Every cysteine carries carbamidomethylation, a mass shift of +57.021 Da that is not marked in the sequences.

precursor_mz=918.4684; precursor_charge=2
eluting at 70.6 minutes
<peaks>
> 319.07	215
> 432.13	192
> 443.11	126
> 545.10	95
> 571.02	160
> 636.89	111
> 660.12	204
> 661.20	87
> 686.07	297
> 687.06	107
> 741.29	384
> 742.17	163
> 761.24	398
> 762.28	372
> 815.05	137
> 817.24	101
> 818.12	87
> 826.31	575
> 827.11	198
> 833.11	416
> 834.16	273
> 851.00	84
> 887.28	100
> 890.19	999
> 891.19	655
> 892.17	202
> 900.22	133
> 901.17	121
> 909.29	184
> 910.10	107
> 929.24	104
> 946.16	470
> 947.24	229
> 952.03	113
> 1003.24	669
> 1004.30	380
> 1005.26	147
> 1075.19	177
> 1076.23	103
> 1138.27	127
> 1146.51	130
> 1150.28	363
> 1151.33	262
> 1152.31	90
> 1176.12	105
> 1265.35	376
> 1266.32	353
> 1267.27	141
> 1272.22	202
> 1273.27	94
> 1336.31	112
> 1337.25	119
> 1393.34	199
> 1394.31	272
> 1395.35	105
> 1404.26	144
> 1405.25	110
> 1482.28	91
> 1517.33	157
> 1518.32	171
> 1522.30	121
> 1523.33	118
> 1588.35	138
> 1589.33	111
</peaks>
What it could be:
* AIEEGADFIETDILATK (fairly confident, 85%)
* AIEEGADFIETDIIATK (doubtful, 15%)
Formula: C81H130N18O30
Matched intensity: 72%
Backbone bonds with an ion: 14 of 16
Precursor neutral mass: 1834.922 Da
Ion assignments, assuming the first: 890.19 (y(8)) | 1003.24 (y(9)) | 891.19 (y(8) M+1) | 826.31 (y(15)++) | 946.16 (b(9)) | 833.11 (b(8)) | 761.24 (y(7)) | 1004.30 (y(9) M+1) | 1265.35 (y(11)) | 1150.28 (y(10)) | 1266.32 (y(11) M+1) | 686.07 (b(7)) | 834.16 (b(8) M+1) | 1151.33 (y(10) M+1) | 947.24 (b(9) M+1) | 319.07 (y(3)) | 660.12 (y(6)) | 1393.34 (y(13)) | 432.13 (y(4)) | 909.29 (precursor-H2O++) | 1075.19 (b(10)) | 1518.32 (b(14) M+1) | 571.02 (b(6)) | 1517.33 (b(14)) | 1404.26 (b(13)) | 1588.35 (b(15)) | 815.05 (b(8)-H2O) | 443.11 (b(4)) | 1522.30 (y(14)) | 1523.33 (y(14) M+1) | 1336.31 (y(12)) | 1589.33 (b(15) M+1) | 1405.25 (b(13) M+1) | 687.06 (b(7) M+1) | 1176.12 (b(11)) | 1076.23 (b(10) M+1) | 545.10 (y(5)) | 661.20 (y(6) M+1)

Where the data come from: Enzymatic digestion was performed using trypsin. The method of fragmentation was CID. Fragments were measured at unit resolution, so match them within 0.5 m/z.